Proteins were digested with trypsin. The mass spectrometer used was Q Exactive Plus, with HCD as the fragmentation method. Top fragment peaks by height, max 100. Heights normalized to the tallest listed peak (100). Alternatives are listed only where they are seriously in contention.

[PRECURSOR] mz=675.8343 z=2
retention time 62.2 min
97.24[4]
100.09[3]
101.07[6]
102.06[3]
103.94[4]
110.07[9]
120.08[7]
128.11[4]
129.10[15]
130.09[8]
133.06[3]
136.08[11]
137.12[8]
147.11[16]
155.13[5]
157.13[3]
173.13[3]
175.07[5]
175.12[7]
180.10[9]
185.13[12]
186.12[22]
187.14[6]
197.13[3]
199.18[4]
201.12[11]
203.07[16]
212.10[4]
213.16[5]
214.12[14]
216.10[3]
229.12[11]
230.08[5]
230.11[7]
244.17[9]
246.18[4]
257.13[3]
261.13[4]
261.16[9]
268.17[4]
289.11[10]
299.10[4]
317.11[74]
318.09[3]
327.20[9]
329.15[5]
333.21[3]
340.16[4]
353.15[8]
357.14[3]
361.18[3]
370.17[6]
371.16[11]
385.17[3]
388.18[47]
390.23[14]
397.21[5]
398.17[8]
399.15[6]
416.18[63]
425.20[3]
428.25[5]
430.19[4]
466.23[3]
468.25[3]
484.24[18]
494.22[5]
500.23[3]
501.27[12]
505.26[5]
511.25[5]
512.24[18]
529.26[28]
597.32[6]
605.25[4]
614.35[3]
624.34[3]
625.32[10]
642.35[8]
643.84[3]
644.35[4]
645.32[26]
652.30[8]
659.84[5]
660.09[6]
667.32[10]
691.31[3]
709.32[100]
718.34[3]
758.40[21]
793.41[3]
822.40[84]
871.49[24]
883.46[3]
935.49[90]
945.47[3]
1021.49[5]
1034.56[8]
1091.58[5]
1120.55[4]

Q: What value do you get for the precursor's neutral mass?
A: 1349.654 Da, from (m/z − 1.00728) × 2.

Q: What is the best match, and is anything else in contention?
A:
#1 SDNVLLGM(ox)DGSVK	high

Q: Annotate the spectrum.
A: {"y1-H2O": 129.10, "y1-NH3": 130.09, "y1": 147.11, "a2": 175.07, "internal-NV-CO": 186.12, "b2": 203.07, "internal-VL": 213.16, "internal-NV": 214.12, "internal-DN": 230.08, "y2": 246.18, "a3": 289.11, "b3-H2O": 299.10, "b3": 317.11, "internal-NVL": 327.20, "internal-DNV": 329.15, "y3": 333.21, "a4": 388.18, "y4": 390.23, "b4-H2O": 398.17, "b4-NH3": 399.15, "b4": 416.18, "y9(2+)": 468.25, "a5": 501.27, "y5": 505.26, "b5-H2O": 511.25, "b5-NH3": 512.24, "b5": 529.26, "a6": 614.35, "b6-H2O": 624.34, "b6-NH3": 625.32, "b6": 642.35, "y7-CH4SO": 645.32, "y6": 652.30, "parent-NH3(2+)": 667.32, "y7-H2O": 691.31, "y7": 709.32, "y8-CH4SO": 758.40, "y8": 822.40, "y9-CH4SO": 871.49, "y9": 935.49, "y10": 1034.56}

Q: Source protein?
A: non-specific serine/threonine protein kinase (Pak3, A0A0B4KGS4), residues 417 to 429.

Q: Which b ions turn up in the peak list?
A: b2, b3, b4, b5 and b6.

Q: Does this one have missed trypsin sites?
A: None present.